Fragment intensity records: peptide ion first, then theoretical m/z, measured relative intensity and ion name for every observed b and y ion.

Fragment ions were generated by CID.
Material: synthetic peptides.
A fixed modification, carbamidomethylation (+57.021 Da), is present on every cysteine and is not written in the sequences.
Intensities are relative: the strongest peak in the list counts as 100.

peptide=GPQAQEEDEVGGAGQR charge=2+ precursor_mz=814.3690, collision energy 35
545.279 ... 100 [y6]
1146.502 ... 50 [y11]
1017.460 ... 40 [y10]
1083.459 ... 39 [b10]
644.347 ... 31 [y7]
888.417 ... 28 [y9]
773.390 ... 26 [y8]
1345.598 ... 25 [y13]
488.258 ... 21 [y5]
1274.561 ... 21 [y12]
1268.539 ... 17 [b13]
360.199 ... 15 [y3]
855.348 ... 13 [b8]
984.391 ... 11 [b9]
785.858 ... 10 [y15^2]
1140.480 ... 10 [b11]
354.177 ... 9 [b4]
482.236 ... 9 [b5]
740.321 ... 9 [b7]
611.278 ... 7 [b6]
431.236 ... 6 [y4]
1453.619 ... 6 [b15]
283.140 ... 4 [b3]
737.332 ... 4 [y14^2]
1197.502 ... 4 [b12]
673.303 ... 2 [y13^2]
1325.560 ... 2 [b14]
303.178 ... 1 [y2]
573.755 ... 1 [y11^2]
637.784 ... 1 [y12^2]
1473.656 ... 1 [y14]

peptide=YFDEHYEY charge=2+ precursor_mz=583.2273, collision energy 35
855.331 ... 100 [b6]
984.373 ... 74 [b7]
492.690 ... 31 [b7^2]
311.124 ... 22 [y2]
182.081 ... 15 [y1]
1002.384 ... 12 [y7]
692.267 ... 7 [b5]
740.289 ... 7 [y5]
426.166 ... 5 [b3]
611.246 ... 4 [y4]
474.187 ... 3 [y3]
555.209 ... 3 [b4]
501.696 ... 2 [y7^2]
428.169 ... 1 [b6^2]

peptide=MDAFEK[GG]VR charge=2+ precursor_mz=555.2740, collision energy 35
645.368 ... 100 [y4]
516.325 ... 74 [y3]
792.436 ... 68 [y5]
432.240 ... 55 [y6^2]
863.473 ... 54 [y6]
318.112 ... 50 [b3]
247.075 ... 38 [b2]
274.187 ... 26 [y2]
489.754 ... 26 [y7^2]
935.429 ... 23 [b7]
836.361 ... 18 [b6]
978.500 ... 17 [y7]
465.180 ... 15 [b4]
175.119 ... 13 [y1]
594.223 ... 13 [b5]
396.722 ... 10 [y5^2]
418.684 ... 1 [b6^2]
468.218 ... 1 [b7^2]

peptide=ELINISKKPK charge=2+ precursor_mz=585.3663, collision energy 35
464.303 ... 100 [y8^2]
1023.620 ... 35 [b9]
927.599 ... 34 [y8]
814.515 ... 26 [y7]
243.134 ... 22 [b2]
700.472 ... 11 [y6]
356.218 ... 10 [b3]
520.845 ... 7 [y9^2]
407.761 ... 6 [y7^2]
670.377 ... 6 [b6]
500.355 ... 4 [y4]
470.261 ... 3 [b4]
244.166 ... 2 [y2]
463.787 ... 2 [b8^2]
512.313 ... 2 [b9^2]
1040.683 ... 2 [y9]
350.739 ... 1 [y6^2]
372.261 ... 1 [y3]